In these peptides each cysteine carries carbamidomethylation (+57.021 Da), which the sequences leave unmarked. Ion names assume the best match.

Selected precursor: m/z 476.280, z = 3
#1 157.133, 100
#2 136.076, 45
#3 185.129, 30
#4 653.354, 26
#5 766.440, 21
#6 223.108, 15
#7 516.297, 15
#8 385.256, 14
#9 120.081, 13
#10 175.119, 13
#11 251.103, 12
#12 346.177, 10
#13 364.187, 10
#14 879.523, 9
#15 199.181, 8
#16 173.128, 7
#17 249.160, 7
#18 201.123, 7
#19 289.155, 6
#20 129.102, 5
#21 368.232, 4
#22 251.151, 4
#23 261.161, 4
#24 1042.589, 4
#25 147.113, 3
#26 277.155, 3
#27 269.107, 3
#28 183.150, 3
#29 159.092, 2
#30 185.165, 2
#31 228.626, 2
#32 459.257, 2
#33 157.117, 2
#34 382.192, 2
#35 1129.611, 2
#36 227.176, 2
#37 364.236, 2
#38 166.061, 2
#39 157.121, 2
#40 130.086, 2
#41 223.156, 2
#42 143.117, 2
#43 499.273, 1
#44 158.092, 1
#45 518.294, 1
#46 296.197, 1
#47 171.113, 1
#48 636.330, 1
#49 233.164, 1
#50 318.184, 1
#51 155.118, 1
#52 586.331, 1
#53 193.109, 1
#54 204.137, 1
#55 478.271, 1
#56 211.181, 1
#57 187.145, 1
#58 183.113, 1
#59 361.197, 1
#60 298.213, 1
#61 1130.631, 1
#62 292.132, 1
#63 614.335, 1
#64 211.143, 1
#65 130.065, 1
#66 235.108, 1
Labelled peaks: 175.119 [y1 +R]; 385.256 [y3 +PL]; 516.297 [y4 +M]; 653.354 [y5 +H]; 766.440 [y6 +L]; 879.523 [y7 +I]; 1129.611 [y9 +SY]; 185.129 [b2 +AL]; 298.213 [b3 +L]; 158.092 [y1-NH3]; 368.232 [y3-NH3]; 499.273 [y4-NH3]; 636.330 [y5-NH3]; 157.133 [a2]; 173.128 [int. LS-CO]; 183.113 [int. LS-H2O]; 183.150 [int. PL-CO]; 199.181 [int. LL-CO]; 201.123 [int. LS]; 211.143 [int. PL]; 223.108 [int. SY-CO]; 223.156 [int. LH-CO]; 227.176 [int. LL]; 249.160 [int. YI-CO]; 251.103 [int. SY]; 251.151 [int. LH]; 269.107 [int. HM]; 277.155 [int. YI]; 346.177 [int. LSY-H2O]; 364.187 [int. LSY]; 364.236 [int. ILH]; 382.192 [int. LHM]; 136.076 [imm. Y]
Sequence: ALLSYILHMPLR (confidence 0.99)
Formula: C67H111N17O15S
Monoisotopic mass: 1425.8166 Da
Intensity explained: 84%
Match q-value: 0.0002
Observed mass: 1425.818 Da
Residues the ladder does not order: A1-L2, S4-Y5, P10-L11

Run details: The enzyme used for digestion was trypsin. Instrument: Q Exactive HF (fragmentation by HCD).